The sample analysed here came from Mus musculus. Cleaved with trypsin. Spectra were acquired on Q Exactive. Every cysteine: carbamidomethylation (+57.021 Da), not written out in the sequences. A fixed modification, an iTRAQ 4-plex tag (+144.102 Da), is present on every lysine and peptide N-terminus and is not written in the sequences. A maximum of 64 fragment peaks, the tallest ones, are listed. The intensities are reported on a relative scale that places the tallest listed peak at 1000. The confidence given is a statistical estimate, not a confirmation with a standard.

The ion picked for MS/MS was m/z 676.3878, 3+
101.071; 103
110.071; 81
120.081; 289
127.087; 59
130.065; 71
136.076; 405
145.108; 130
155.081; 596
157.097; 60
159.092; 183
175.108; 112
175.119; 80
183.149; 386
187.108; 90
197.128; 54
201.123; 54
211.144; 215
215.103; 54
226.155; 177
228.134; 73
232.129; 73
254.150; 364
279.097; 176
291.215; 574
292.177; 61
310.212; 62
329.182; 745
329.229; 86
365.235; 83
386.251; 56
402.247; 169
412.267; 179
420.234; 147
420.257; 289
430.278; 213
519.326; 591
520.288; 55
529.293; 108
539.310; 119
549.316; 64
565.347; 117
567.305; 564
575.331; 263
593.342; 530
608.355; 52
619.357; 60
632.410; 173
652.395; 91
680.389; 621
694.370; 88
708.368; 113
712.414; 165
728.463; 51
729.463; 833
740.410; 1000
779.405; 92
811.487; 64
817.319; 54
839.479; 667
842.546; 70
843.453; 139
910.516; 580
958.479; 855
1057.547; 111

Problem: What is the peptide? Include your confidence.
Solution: FQFLYDVQLPIVEK (0.99)

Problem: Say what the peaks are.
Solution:
Q immonium 101.071
F immonium 120.081
Y immonium 136.076
intact tag 145.108
int(LP-CO) 183.149
int(DV-CO) 187.108
int(LP) 211.144
int(DV) 215.103
int(VQ) 228.134
int(YD) 279.097
y1 291.215
b1 292.177
int(PIV) 310.212
y5++ 365.235
y2-H2O 402.247
b2 420.234
y2 420.257
y3 519.326
a3 539.310
b3 567.305
y4 632.410
a4 652.395
b4 680.389
y5 729.463
y6 842.546
b5 843.453
b6 958.479
b7 1057.547

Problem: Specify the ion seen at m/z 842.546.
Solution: The peak at m/z 842.546 is y6: the last 6 residues (LPIVEK), charge 1+.

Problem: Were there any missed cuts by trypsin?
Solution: Missed sites: 0.

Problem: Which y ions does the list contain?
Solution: y1, y2, y3, y4, y5 and y6.

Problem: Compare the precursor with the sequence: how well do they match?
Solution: A theoretical m/z of 676.3867 puts the error at +1.6 ppm.